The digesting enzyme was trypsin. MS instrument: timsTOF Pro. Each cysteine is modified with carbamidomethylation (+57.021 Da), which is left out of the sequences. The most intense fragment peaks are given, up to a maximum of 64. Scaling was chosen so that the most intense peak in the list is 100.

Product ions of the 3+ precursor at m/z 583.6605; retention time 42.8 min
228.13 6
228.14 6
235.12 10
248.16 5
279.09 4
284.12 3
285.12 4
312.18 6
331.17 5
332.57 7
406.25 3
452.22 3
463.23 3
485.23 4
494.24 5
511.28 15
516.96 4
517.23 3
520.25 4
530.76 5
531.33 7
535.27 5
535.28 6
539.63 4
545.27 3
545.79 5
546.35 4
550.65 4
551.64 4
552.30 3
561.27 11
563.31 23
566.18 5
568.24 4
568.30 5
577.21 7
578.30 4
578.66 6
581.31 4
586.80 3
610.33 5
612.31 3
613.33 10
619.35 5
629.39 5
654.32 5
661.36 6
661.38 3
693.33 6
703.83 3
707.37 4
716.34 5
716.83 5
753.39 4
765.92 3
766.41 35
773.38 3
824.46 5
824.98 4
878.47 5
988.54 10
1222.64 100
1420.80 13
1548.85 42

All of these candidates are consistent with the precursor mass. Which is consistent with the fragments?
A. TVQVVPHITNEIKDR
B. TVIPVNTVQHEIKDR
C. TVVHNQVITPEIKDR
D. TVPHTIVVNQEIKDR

A fits best. Matched fragment ions of the b and y series: 8 for A, 4 for B, 3 for C and 3 for D.

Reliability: 0.99
Annotated peaks: y10 (1222.64), y13 (1548.85), y13-NH3^2 (766.41), y9^2 (563.31), y12 (1420.80), internal PH (235.12), y8 (988.54), y4 (531.33), internal VQ (228.14), y11^2 (661.36), y14^2 (824.46), y13^3 (516.96), y13-H2O^2 (765.92)